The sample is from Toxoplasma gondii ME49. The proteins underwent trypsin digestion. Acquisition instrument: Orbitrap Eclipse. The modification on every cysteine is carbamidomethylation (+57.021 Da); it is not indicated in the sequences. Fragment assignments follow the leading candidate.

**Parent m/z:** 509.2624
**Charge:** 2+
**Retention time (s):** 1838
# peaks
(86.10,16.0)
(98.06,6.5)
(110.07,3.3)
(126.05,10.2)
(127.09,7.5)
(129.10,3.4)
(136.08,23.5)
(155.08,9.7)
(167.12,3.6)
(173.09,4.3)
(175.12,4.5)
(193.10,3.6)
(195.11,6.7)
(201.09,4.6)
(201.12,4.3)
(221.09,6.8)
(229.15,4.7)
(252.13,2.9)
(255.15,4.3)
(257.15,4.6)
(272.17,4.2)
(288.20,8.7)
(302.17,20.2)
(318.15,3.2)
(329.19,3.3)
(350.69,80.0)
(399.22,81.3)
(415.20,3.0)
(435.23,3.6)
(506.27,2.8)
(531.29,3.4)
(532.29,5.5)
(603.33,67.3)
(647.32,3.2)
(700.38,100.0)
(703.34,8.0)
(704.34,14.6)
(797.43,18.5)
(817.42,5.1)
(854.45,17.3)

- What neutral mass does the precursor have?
  The neutral mass is 1016.510 Da, from (m/z − 1.00728) × 2.

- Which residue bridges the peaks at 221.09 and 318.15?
  The residue matching the gap of 97.06 is proline (P), residue mass 97.05.

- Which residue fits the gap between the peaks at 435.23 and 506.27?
  The residue matching the gap of 71.04 is alanine (A), residue mass 71.04.

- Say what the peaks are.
  175.12 [y1], 272.17 [y2], 435.23 [y3], 506.27 [y4], 603.33 [y5], 302.17 [y5++], 700.38 [y6], 350.69 [y6++], 797.43 [y7], 399.22 [y7++], 854.45 [y8], 221.09 [b2], 318.15 [b3], 415.20 [b4], 255.15 [y2-NH3], 193.10 [a2], 127.09 [int(GP-CO)], 155.08 [int(GP)], 167.12 [int(PP-CO)], 195.11 [int(PP)], 252.13 [int(GPP)], 136.08 [immonium Y]

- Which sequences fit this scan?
  YGPPPAYPR (99%)

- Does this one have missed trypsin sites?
  None were missed.

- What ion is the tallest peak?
  mz=700.38; ion=y6; description=the last 6 residues (PPAYPR), charge 1+

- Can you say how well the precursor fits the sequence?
  The theoretical value, m/z 509.2613, yields a relative error of +2.2 ppm.